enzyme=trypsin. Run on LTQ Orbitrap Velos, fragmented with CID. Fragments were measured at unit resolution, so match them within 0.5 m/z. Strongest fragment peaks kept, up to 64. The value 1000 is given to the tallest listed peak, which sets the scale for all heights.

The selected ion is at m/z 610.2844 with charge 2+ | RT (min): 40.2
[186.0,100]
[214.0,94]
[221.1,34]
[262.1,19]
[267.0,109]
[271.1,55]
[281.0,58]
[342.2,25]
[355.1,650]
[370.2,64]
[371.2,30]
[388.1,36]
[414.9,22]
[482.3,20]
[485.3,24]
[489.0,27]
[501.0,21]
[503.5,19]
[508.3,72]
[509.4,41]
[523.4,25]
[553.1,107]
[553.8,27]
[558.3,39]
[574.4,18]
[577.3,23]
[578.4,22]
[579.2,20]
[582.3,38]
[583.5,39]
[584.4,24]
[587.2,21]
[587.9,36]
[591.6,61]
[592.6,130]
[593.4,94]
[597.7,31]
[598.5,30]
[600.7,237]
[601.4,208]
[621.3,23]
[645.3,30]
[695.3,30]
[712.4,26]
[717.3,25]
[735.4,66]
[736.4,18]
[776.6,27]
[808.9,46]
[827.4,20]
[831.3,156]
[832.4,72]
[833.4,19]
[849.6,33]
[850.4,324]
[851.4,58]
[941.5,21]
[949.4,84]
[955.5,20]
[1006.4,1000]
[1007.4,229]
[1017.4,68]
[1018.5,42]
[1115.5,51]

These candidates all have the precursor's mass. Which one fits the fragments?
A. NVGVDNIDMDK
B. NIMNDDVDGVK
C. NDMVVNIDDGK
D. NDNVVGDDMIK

NVGVDNIDMDK, choice A. Number of matched b and y ions: 15 for A, 2 for B, 1 for C and 2 for D.

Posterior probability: 99%
Ions assigned: {"y2": 262.1, "y4": 508.3, "y5": 621.3, "y6": 735.4, "y7": 850.4, "y8": 949.4, "y9": 1006.4, "y10^2": 553.1, "b2": 214.0, "b3": 271.1, "b4": 370.2, "b5": 485.3, "b7": 712.4, "b8": 827.4, "y6-H2O": 717.3, "b6-NH3": 582.3, "b7-NH3": 695.3, "b9-NH3": 941.5, "a2": 186.0, "a4": 342.2, "parent-H2O^2": 601.4, "y6 13C": 736.4, "y7 13C": 851.4, "y9 13C": 1007.4}